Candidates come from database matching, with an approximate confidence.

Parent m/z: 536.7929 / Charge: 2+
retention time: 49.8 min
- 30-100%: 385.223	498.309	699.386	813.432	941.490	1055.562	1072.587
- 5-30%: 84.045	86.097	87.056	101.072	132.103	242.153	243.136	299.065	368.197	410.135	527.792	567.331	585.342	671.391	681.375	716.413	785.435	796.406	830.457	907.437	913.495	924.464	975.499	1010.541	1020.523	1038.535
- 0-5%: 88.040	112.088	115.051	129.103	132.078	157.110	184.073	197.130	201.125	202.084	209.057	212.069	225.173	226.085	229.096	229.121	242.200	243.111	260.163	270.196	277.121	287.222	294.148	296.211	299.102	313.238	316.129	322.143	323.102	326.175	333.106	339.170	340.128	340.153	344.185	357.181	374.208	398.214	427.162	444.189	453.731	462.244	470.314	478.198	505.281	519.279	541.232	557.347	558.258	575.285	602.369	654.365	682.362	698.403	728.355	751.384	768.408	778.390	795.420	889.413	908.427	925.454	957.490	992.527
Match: RLDISNNQL
Match confidence: weak
Alternative assignments: RIDLSNNQI, very weak
Mass alone cannot separate the I and L versions.
Identified fragments under the best match: 84.045 = imm Q-17; 86.097 = imm L/I; 87.056 = imm N; 88.040 = imm D; 101.072 = imm Q; 112.088 = imm R-17; 132.103 = y1; 184.073 = internal-SN-18; 201.125 = internal-IS; 202.084 = internal-SN; 229.096 = internal-NN; 229.121 = internal-LD; 242.153 = y2-18; 242.200 = a2; 243.111 = internal-NQ; 243.136 = y2-17; 260.163 = y2; 270.196 = b2; 316.129 = internal-SNN; 357.181 = y3-17; 368.197 = b3-17; 374.208 = y3; 385.223 = b3; 398.214 = b7-18^2+; 444.189 = internal-SNNQ; 462.244 = b8-18^2+; 470.314 = a4; 498.309 = b4; 527.792 = precursor-18^2+; 557.347 = a5; 558.258 = y5-17; 567.331 = b5-18; 575.285 = y5; 585.342 = b5; 671.391 = a6; 681.375 = b6-18; 682.362 = b6-17; 699.386 = b6; 785.435 = a7; 795.420 = b7-18; 796.406 = b7-17; 813.432 = b7; 913.495 = a8; 924.464 = b8-17; 941.490 = b8; 1072.587 = precursor

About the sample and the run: In terms of species, the sample is from Homo sapiens. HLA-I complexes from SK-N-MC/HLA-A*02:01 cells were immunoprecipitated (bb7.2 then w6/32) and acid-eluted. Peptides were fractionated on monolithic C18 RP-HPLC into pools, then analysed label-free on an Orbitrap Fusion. The workflow contained no protease digestion step. Spectra were acquired on Orbitrap Fusion.